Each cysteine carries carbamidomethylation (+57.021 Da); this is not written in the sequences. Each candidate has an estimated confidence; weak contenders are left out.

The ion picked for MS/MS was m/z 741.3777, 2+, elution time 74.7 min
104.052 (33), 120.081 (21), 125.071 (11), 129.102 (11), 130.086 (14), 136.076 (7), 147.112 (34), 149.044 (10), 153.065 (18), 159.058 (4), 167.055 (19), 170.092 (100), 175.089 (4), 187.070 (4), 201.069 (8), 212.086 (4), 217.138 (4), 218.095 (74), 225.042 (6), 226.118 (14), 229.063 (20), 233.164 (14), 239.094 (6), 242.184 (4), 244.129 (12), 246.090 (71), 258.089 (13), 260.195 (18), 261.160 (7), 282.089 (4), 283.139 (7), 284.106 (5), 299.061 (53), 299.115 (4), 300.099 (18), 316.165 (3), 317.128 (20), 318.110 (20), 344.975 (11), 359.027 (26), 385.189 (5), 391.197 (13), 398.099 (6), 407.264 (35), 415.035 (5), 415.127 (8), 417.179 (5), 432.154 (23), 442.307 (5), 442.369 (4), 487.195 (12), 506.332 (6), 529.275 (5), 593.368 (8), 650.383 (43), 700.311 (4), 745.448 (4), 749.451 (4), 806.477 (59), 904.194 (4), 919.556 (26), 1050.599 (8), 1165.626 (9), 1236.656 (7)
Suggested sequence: NMADMLGVGSVFIK (0.99)
Modifications: none
Elemental formula: C65H108N16O19S2
Theoretical neutral mass: 1480.7418 Da
Mass error: -0.6 ppm
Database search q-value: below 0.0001
Source protein: Diaminopropionate ammonia-lyase (HMPREF9195_01607, A0AA87TG86)
Position in protein: 50-63
Precursor neutral mass: 1480.741 Da
Order not shown by the fragments: N1-M2
Ion assignments: y1 = 147.112; y2 = 260.195; y3 = 407.264; y4 = 506.332; y5 = 593.368; y6 = 650.383; y7 = 749.451; y8 = 806.477; y9 = 919.556; y10 = 1050.599; y11 = 1165.626; y12 = 1236.656; b2 = 246.090; b3 = 317.128; b4 = 432.154; y1-H2O = 129.102; y1-NH3 = 130.086; y2-H2O = 242.184; b2-NH3 = 229.063; b3-H2O = 299.115; b3-NH3 = 300.099; b4-NH3 = 415.127; a2 = 218.095; int(AD) = 187.070; int(VGS-H2O) = 226.118; int(FI-CO) = 233.164; int(VGS) = 244.129; int(FI) = 261.160; int(MAD) = 318.110; int(GSVF) = 391.197; int(DMLG) = 417.179; Imm-M = 104.052; Imm-F = 120.081

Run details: Sample conditions: material: cell pellet. The protease here was trypsin. The instrument in this experiment was Q Exactive.